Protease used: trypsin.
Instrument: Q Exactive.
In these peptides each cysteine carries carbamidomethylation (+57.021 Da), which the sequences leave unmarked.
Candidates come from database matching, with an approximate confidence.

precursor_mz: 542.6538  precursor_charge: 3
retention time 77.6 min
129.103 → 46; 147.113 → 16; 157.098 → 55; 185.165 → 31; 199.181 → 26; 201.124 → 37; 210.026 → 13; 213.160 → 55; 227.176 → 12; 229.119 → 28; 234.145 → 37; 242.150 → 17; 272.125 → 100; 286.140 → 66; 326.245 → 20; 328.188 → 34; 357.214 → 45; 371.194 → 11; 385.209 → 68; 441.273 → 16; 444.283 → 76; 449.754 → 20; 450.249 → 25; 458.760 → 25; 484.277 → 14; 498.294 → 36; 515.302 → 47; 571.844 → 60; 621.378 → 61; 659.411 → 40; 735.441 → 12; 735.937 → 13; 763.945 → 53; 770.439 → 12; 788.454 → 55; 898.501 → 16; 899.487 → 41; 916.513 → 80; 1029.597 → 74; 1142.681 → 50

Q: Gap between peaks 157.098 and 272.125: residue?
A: The gap equals 115.027 and corresponds to aspartate (D), which has a residue mass of 115.027.

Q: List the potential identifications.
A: VGDIVLIQESKPISK
Confidence in the match: 99%

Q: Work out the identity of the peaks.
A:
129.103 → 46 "a2"; 147.113 → 16 "y1"; 157.098 → 55 "b2"; 185.165 → 31 "internal-IV-28"; 199.181 → 26 "internal-LI-28"; 201.124 → 37 "internal-IS"; 210.026 → 13 "unknown"; 213.160 → 55 "internal-IV"; 227.176 → 12 "internal-LI"; 229.119 → 28 "internal-DI"; 234.145 → 37 "y2"; 242.150 → 17 "internal-IQ"; 272.125 → 100 "b3"; 286.140 → 66 "internal-GDI"; 326.245 → 20 "internal-IVL"; 328.188 → 34 "internal-DIV"; 357.214 → 45 "a4"; 371.194 → 11 "internal-IQE"; 385.209 → 68 "b4"; 441.273 → 16 "internal-DIVL"; 444.283 → 76 "y4"; 449.754 → 20 "y8-18^2"; 450.249 → 25 "y8-17^2"; 458.760 → 25 "y8^2"; 484.277 → 14 "b5"; 498.294 → 36 "unknown"; 515.302 → 47 "y9^2"; 571.844 → 60 "y10^2"; 621.378 → 61 "y11^2"; 659.411 → 40 "y6"; 735.441 → 12 "y13^2"; 735.937 → 13 "y13^2 isotope"; 763.945 → 53 "y14^2"; 770.439 → 12 "y7-18"; 788.454 → 55 "y7"; 898.501 → 16 "y8-18"; 899.487 → 41 "y8-17"; 916.513 → 80 "y8"; 1029.597 → 74 "y9"; 1142.681 → 50 "y10"

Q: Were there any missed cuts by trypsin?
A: Missed sites: 0.

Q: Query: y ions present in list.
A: y1, y2, y4, y6, y7, y8, y9, y10, y11, y13 and y14.

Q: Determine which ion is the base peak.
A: It is b3 at m/z 272.125: the first 3 residues (VGD), charge 1+.